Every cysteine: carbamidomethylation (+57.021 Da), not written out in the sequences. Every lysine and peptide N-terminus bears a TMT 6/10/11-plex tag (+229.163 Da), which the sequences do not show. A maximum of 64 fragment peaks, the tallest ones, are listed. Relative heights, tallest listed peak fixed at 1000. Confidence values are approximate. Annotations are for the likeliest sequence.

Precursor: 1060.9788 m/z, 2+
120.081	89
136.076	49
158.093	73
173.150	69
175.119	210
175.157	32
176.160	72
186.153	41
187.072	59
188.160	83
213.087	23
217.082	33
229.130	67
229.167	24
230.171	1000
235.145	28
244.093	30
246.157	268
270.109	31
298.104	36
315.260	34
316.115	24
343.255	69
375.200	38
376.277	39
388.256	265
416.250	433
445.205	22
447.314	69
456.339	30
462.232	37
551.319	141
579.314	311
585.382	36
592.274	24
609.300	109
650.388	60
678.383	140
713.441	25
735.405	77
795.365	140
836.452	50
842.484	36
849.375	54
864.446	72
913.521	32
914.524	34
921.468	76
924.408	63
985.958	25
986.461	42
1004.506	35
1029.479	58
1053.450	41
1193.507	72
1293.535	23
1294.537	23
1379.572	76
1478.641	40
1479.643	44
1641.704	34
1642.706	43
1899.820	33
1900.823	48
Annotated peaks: 120.08 [immonium F]; 136.08 [immonium Y]; 158.09 [y1-NH3]; 175.12 [y1]; 187.07 [internal-GE]; 217.08 [internal-SE]; 229.13 [y2-NH3]; 230.17 [whole tag]; 244.09 [internal-GEG]; 246.16 [y2]; 298.10 [internal-EEG-H2O]; 316.12 [internal-EEG]; 375.20 [y3]; 388.26 [a1]; 416.25 [b1]; 445.21 [y4-NH3]; 462.23 [y4]; 551.32 [a2]; 579.31 [b2]; 592.27 [y5-NH3]; 609.30 [y5]; 650.39 [a3]; 678.38 [b3]; 735.41 [b4]; 795.37 [y7]; 836.45 [a5]; 864.45 [b5]; 921.47 [b6]; 924.41 [y8]; 1004.51 [b7-CH4SO]; 1053.45 [y9]; 1193.51 [y11-CH4SO]; 1379.57 [y13-CH4SO]; 1478.64 [y14-CH4SO]; 1479.64 [y14-CH4SO iso1]; 1641.70 [b12-H2O]; 1642.71 [b12-H2O iso1]
ID: WYVGEGM[+15.9949]EEGEFSEAR, 0.99
Modifications: oxidation on M7
Calculated monoisotopic mass: 2119.9360 Da
Error: +3.3 ppm
Share of listed intensity explained: 80%
Neutral mass: 2119.943 Da
Peptide ends: one end was not made by the enzyme
Order not shown by the fragments: G10-E11

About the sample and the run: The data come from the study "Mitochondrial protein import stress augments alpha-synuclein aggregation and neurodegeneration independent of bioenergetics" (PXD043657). The biological source of the sample is Mus musculus. Recorded for this sample: material: spinal cord, Triton X-100 insoluble fraction; extract: 0.5% Triton X-100 insoluble fraction. The protease used was trypsin. The instrument in this experiment was Orbitrap Fusion Lumos.